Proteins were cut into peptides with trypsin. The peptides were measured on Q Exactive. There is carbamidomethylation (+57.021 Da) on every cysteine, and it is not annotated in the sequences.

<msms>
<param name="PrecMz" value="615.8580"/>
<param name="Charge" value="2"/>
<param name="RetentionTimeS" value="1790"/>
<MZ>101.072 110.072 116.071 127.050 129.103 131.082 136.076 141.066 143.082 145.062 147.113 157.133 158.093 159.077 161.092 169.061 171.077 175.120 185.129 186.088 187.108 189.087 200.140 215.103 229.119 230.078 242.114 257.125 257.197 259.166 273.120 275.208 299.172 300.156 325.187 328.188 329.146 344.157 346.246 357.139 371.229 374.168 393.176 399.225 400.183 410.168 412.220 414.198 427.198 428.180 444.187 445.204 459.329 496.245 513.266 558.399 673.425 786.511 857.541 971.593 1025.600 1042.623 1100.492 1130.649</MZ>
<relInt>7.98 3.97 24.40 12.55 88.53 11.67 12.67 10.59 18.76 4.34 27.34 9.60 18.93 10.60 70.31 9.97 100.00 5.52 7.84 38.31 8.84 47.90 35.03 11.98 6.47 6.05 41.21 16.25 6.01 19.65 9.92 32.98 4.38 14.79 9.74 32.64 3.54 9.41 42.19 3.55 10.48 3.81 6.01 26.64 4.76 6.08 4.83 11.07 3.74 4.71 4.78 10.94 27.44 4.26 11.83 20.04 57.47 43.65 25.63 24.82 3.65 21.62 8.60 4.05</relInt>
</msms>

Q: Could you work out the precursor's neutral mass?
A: 1229.701 Da, calculated as (m/z − 1.00728) × 2.

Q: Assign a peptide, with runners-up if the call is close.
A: {"TSANAIDVIAKK": "99%"}

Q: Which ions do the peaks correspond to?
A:
mz,ion
147.113,y1
275.208,y2
346.246,y3
459.329,y4
558.399,y5
673.425,y6
786.511,y7
857.541,y8
971.593,y9
1042.623,y10
189.087,b2
374.168,b4
445.204,b5
129.103,y1-H2O
257.197,y2-H2O
1025.600,y10-NH3
171.077,b2-H2O
242.114,b3-H2O
357.139,b4-NH3
427.198,b5-H2O
428.180,b5-NH3
161.092,a2
131.082,internal SA-CO
141.066,internal SA-H2O
157.133,internal AI-CO
158.093,internal AN-CO
159.077,internal SA
185.129,internal AI
186.088,internal AN
187.108,internal DV-CO
200.140,internal AK
215.103,internal DV
229.119,internal ID
257.125,internal ANA
273.120,internal SAN
299.172,internal NAI
300.156,internal AID
328.188,internal IDV
344.157,internal SANA
399.225,internal AIDV
414.198,internal NAID

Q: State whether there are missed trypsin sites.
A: 1, located after K11.

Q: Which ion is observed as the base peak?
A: The annotation at m/z 171.077 is b2-H2O, which stands for the first 2 residues (TS), charge 1+ after loss of water.

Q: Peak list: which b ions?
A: b2, b4 and b5.